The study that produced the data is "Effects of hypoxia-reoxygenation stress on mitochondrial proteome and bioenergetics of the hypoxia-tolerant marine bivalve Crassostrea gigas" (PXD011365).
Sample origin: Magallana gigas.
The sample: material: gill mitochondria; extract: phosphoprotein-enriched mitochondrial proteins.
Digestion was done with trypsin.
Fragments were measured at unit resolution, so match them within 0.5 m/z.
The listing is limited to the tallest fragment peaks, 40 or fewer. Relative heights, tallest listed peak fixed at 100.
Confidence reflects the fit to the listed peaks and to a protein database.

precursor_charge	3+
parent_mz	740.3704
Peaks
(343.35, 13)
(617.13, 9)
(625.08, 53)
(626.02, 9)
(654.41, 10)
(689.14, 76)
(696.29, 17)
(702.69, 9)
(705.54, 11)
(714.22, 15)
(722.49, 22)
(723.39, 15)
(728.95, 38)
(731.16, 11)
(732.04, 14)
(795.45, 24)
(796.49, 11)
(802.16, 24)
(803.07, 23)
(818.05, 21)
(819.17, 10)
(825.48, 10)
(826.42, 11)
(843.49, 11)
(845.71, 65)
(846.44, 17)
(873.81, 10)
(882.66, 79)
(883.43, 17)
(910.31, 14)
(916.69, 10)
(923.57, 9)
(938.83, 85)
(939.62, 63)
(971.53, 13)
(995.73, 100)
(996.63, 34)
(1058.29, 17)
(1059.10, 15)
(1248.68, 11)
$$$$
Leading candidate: NDNGESLLKPDIQFSDWIK - 99%
Modified residues: none
Chemical formula: C99H151N25O33
Share of listed intensity explained: 52%
Bonds covered: 10 of 18
Precursor neutral mass: 2218.089 Da
Matched peaks:
ion	m/z
y6	795.45
y7	923.57
y10	1248.68
y10 2+	625.08
y11 2+	689.14
y13 2+	802.16
y14 2+	845.71
y15 2+	910.31
y16 2+	938.83
y17 2+	995.73
y18 3+	702.69
b6	617.13
b8	843.49
b9	971.53
b8-H2O	825.48
b8-NH3	826.42
y6 13C	796.49